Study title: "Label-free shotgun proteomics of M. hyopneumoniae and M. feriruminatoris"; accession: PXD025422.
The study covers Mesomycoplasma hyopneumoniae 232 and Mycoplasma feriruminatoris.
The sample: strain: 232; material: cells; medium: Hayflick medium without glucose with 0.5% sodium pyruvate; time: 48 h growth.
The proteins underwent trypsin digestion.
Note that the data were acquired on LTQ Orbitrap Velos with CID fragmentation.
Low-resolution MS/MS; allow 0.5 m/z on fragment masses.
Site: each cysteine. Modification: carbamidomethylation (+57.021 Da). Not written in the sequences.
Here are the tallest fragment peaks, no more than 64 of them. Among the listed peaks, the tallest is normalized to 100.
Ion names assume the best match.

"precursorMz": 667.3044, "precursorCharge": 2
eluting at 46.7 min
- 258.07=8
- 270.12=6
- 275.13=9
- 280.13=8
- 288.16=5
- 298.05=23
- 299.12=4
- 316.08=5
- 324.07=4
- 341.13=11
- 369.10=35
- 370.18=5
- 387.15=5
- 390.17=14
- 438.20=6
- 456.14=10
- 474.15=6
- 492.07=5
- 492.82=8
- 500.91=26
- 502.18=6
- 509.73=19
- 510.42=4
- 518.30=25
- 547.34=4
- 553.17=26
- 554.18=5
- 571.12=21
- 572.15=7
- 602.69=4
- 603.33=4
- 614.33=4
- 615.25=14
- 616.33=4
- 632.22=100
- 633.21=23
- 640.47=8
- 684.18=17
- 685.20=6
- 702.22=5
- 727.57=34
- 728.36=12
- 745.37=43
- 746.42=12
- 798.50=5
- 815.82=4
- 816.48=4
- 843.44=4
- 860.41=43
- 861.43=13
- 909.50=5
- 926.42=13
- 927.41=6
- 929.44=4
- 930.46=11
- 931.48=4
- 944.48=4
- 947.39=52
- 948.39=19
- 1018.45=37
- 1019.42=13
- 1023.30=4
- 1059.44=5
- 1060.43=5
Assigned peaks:
- 258.07: y2-NH3
- 275.13: y2
- 288.16: a2
- 298.05: b2-H2O
- 316.08: b2
- 369.10: b3-H2O
- 370.18: b3-H2O isotope
- 387.15: b3
- 390.17: y3
- 456.14: b4-H2O
- 474.15: b4
- 500.91: y9-H2O++
- 509.73: y9++
- 518.30: y4
- 571.12: b5-H2O
- 572.15: b5-H2O isotope
- 614.33: y5-H2O
- 615.25: y5-NH3
- 616.33: y5-NH3 isotope
- 632.22: y5
- 633.21: y5 isotope
- 684.18: b6-H2O
- 685.20: b6-H2O isotope
- 702.22: b6
- 745.37: y6
- 746.42: y6 isotope
- 816.48: b7
- 843.44: y7-NH3
- 860.41: y7
- 861.43: y7 isotope
- 926.42: b8-H2O
- 929.44: y8-H2O
- 930.46: y8-NH3
- 931.48: y8-NH3 isotope
- 944.48: b8
- 947.39: y8
- 948.39: y8 isotope
- 1018.45: y9
- 1019.42: y9 isotope
- 1059.44: b9
- 1060.43: b9 isotope
Likeliest peptide: EWASDLNQDQK
Certainty: 0.99
Bonds covered: 8 of 10 | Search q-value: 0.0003 | Source protein: Uncharacterized protein (mhp493, Q600G2) | Location: 260-270 | Protein's organism: Mesomycoplasma hyopneumoniae | Residues whose order the peaks leave open: E1-W2, Q10-K11